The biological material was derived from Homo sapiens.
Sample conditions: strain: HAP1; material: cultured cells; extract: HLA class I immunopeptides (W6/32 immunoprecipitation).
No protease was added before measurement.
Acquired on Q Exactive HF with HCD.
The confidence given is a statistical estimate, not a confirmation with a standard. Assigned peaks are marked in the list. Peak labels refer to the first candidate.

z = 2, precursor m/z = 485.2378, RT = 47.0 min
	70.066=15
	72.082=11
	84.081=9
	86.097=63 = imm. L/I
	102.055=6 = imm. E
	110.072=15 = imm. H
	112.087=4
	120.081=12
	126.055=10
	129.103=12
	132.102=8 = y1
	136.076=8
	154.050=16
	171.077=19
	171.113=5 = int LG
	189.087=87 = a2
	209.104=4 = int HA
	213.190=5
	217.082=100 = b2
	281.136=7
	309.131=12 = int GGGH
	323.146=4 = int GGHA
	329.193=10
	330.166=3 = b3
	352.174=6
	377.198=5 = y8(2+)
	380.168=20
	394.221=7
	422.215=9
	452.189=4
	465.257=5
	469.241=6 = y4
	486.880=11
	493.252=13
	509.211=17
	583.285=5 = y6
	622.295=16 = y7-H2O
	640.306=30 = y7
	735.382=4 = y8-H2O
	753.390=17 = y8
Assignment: SELGGGHAEL (99%)
Modified residues: none
Matched intensity: 63%
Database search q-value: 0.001
Protein: Histone-lysine N-methyltransferase, H3 lysine-36 specific (NSD1, Q96L73)
Measured neutral mass: 968.461 Da
Order not shown by the fragments: S1-E2, H7-E9